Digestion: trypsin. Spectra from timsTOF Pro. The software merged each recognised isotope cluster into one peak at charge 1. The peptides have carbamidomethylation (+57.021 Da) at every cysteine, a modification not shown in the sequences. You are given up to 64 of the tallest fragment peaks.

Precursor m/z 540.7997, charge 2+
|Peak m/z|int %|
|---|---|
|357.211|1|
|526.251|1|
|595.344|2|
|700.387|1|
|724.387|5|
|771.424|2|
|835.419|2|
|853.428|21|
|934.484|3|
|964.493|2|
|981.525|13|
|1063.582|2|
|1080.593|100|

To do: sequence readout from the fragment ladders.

Precursor m/z 540.7997, charge 2+, neutral mass 1079.585 Da.

We read the y series from the C-terminus, starting from water plus a proton (19.018):
y ion 595.344: +576.326 = residues left unassigned
y ion 724.387: +129.043 = E
y ion 853.428: +129.041 = E
y ion 981.525: +128.097 = K
From the end of the y ladder to the whole peptide (MH+): 99.07 = V

The b ladder begins at 1.007 (a proton) and is read from the N-terminus:
b ion 357.211: +356.204 = residues left unassigned
b ion 700.387: +343.176 = residues left unassigned
b ion 771.424: +71.037 = A
b ion 934.484: +163.060 = Y
Remaining mass between the last b ion and MH+ - H2O: 128.10 = K

b 700.387 plus y 595.344 differs from the neutral mass plus two protons by 214.13 = possibly L/I + T

Sequence with mass gaps: VKEE<gap 214.13>AYK.

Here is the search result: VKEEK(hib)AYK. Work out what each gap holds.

- K(hib): calculated 214.132, observed 214.13
Peptide mass: 1079.586 Da (calculated).

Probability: 90%
Explained peaks: b3 = 357.211 | y4 = 595.344 | b5 = 700.387 | y5 = 724.387 | b6 = 771.424 | y6-H2O = 835.419 | y6 = 853.428 | b7 = 934.484 | y7-NH3 = 964.493 | y7 = 981.525 | parent = 1080.593